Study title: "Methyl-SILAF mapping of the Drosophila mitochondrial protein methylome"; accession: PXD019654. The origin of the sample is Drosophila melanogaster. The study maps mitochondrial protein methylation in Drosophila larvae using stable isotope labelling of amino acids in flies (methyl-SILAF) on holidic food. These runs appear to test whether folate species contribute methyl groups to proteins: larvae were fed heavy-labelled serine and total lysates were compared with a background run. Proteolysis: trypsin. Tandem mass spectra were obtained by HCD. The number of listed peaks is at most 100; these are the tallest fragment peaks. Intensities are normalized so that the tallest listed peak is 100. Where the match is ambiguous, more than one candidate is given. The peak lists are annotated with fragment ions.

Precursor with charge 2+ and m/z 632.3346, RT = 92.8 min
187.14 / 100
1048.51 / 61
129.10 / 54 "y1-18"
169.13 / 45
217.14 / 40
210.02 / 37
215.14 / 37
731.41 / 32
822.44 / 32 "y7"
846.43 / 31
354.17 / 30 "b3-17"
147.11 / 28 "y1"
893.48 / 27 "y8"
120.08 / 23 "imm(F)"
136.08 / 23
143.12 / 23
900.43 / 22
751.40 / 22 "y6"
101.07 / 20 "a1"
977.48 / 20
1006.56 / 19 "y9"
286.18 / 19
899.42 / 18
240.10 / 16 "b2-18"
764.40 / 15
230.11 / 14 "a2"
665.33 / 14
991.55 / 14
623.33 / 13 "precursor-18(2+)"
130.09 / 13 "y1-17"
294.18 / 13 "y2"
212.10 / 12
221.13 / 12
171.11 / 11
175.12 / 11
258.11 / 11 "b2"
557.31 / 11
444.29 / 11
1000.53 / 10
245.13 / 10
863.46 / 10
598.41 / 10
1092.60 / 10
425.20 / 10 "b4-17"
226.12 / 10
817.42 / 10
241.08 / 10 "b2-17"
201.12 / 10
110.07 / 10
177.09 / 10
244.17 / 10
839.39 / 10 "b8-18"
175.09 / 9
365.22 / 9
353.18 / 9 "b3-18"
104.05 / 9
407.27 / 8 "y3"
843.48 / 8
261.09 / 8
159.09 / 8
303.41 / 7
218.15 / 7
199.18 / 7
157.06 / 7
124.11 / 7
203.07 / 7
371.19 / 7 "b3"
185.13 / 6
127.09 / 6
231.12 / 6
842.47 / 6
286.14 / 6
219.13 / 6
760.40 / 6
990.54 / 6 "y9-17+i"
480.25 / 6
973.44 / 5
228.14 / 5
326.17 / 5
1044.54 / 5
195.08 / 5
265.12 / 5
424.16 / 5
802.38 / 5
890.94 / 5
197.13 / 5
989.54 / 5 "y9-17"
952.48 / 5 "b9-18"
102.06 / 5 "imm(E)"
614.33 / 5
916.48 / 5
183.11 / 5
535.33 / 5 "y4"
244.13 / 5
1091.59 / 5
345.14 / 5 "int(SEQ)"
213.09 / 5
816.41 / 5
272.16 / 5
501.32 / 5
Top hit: QELAASEQLFK
Conf.: almost certain, 99%
Formula: C56H90N14O19 | Calculated monoisotopic mass: 1262.6507 Da | Error: +3.1 ppm | Share of listed intensity explained: 30% | Bonds covered: 8 of 10 | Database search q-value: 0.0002 | Organism: Drosophila melanogaster